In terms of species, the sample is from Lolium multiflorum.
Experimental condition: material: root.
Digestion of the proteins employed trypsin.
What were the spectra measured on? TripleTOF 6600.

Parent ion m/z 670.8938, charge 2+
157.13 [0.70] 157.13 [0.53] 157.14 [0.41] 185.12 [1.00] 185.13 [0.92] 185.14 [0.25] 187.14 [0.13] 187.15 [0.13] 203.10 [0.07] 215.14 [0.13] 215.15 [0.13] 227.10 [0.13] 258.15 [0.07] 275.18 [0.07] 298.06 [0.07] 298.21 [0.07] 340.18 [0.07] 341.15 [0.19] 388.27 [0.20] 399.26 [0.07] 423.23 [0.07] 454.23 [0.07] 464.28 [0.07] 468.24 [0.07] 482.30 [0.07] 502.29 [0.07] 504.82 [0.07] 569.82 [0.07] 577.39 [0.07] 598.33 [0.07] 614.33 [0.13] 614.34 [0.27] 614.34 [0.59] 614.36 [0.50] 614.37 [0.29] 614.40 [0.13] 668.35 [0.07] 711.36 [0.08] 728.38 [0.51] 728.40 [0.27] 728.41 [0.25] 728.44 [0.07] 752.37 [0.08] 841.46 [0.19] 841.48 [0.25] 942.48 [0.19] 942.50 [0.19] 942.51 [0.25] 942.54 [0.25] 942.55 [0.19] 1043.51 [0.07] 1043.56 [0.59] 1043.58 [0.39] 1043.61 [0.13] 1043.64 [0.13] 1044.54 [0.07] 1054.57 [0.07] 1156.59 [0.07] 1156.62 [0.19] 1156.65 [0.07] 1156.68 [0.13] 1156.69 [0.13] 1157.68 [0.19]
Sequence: AILTTINPELQK (confidence 0.99)
Modified residues: none
Theoretical neutral mass: 1339.7711 Da
Precursor mass error: +1.4 ppm
Backbone bonds with an ion: 8 of 11
Protein match: ATP synthase subunit alpha (QYE76_028873, A0AAD8QMS5)
Location: 470-481
Neutral mass: 1339.773 Da
Residues whose order the peaks leave open: A1-I2, P8-E9, Q11-K12
Explained peaks: y(2) 275.18 | y(3) 388.27 | y(5) 614.34 | y(6) 728.40 | y(7) 841.48 | y(8) 942.54 | y(9) 1043.58 | y(10) 1156.65 | b(2) 185.13 | b(3) 298.21 | b(4) 399.26 | y(2)-NH3 258.15 | y(6)-NH3 711.36 | y(10)-H2O++ 569.82 | b(5)-H2O 482.30 | a(2) 157.13 | INPE internal 454.23 | PELQ internal 468.24